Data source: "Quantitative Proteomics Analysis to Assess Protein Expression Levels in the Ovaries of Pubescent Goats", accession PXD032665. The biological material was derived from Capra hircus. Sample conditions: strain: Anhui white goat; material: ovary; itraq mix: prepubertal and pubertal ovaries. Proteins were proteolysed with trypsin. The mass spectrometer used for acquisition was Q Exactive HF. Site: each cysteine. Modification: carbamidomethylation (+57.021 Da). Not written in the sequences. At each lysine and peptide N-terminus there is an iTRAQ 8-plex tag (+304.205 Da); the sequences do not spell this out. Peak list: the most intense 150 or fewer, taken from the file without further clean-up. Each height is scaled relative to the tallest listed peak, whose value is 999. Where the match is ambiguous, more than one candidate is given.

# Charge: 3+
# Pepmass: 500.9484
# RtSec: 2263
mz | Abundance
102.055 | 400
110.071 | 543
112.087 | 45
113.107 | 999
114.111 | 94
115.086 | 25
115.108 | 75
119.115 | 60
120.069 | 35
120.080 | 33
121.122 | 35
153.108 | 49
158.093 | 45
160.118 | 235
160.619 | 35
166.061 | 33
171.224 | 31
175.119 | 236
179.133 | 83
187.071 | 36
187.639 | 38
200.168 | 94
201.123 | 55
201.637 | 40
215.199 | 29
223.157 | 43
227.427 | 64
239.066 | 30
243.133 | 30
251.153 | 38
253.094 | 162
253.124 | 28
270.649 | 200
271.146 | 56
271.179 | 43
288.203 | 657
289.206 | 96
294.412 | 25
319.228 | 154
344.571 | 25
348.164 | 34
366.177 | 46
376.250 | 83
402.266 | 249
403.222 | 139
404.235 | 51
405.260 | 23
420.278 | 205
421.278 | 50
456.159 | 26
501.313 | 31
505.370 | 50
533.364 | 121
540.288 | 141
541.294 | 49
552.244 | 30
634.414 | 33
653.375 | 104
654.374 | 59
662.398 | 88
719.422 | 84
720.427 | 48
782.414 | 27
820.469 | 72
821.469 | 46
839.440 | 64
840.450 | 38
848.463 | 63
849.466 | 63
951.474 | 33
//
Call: none found
Neutral mass: 1499.823 Da